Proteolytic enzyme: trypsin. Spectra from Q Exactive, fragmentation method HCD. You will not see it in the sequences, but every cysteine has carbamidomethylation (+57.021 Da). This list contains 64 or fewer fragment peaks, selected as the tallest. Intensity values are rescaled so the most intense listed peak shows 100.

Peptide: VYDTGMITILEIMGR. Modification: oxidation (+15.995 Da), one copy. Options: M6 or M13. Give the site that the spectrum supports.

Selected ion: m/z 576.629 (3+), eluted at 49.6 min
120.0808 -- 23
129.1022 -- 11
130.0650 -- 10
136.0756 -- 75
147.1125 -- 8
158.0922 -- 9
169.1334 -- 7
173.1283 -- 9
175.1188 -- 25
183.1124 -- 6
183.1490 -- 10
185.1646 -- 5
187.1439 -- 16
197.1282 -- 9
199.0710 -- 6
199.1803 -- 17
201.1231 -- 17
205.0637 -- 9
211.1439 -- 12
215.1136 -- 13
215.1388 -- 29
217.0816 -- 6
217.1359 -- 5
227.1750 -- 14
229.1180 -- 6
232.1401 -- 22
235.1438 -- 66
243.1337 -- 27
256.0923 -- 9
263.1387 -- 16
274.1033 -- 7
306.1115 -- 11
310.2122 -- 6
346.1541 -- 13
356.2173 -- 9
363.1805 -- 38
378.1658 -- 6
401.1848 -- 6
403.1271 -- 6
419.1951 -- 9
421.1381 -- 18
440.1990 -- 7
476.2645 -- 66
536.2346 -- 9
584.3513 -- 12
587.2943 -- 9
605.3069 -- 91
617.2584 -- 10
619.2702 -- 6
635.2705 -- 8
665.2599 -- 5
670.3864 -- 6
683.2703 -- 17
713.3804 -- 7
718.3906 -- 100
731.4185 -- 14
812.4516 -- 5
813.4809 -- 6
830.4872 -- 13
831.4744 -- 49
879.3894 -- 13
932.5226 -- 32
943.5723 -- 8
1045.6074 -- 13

y4 at 476.2645, y5 at 605.3069 and y6 at 718.3906 will fit M6 but will not fit M13. site: M6 | peptide: VYDTGM(ox)ITILEIMGR.

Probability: 99%
Peak labels:
136.0756 Imm-Y
158.0922 y1-NH3
175.1188 y1
187.1439 int. IT-CO
197.1282 int. IT-H2O
199.0710 int. DT-H2O
199.1803 int. IL-CO
205.0637 int. GM(ox)
215.1136 y2-NH3
215.1388 int. IT
217.0816 int. DT
227.1750 int. IL
232.1401 y2
235.1438 a2
243.1337 int. LE
256.0923 int. DTG-H2O
263.1387 b2
274.1033 int. DTG
306.1115 int. TGM(ox)
346.1541 y3-NH3
356.2173 int. ILE
363.1805 y3
378.1658 b3
419.1951 int. TGM(ox)I
421.1381 int. DTGM(ox)
476.2645 y4
536.2346 b5
587.2943 y5-H2O
605.3069 y5
619.2702 b6-CH4SO
665.2599 b6-H2O
683.2703 b6
718.3906 y6
831.4744 y7
879.3894 b8-H2O
932.5226 y8
1045.6074 y9